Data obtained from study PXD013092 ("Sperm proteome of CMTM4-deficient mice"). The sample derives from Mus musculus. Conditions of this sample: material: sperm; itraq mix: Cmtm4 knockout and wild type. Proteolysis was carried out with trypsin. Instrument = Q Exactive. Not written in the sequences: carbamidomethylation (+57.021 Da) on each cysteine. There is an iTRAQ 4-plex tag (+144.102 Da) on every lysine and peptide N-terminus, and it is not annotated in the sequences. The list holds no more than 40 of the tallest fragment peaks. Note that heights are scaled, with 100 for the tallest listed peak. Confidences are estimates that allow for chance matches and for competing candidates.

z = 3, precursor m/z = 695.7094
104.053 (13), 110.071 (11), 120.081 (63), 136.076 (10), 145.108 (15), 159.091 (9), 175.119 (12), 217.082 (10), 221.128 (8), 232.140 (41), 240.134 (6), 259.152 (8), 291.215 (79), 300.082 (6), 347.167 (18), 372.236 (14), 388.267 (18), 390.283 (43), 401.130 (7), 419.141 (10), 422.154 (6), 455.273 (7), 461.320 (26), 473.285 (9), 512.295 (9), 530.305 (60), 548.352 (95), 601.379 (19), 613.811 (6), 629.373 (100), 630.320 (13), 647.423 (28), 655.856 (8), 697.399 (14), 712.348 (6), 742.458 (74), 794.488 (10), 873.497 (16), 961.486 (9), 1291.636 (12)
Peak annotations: y1 +K (291.215); y2 +V (390.283); y3 +A (461.320); y4 +S (548.352); y5 +V (647.423); y6 +F (794.488); b1 +N (259.152); b2 +I (372.236); b3 +T (473.285); b4 +G (530.305); b5 +V (629.373); b6 +L (742.458); b7 +M (873.497); b11 (1291.636); b3-H2O (455.273); b4-H2O (512.295); a5 (601.379); internal TD (217.082); internal TDSD (419.141); imm M (104.053); imm F (120.081); tag ion (145.108)
Best match: NITGVLMTDSDFVSAVK
Certainty: almost certain, 99%
Modifications: only the fixed ones; Molecular formula: C86[13C]6H153N21[15N]2O29S; Monoisotopic mass: 2084.1067 Da; Mass error: -0.2 ppm; Cleavages seen: 13 of 16; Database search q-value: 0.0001; Neutral mass: 2084.106 Da; Specificity: one end was not made by the enzyme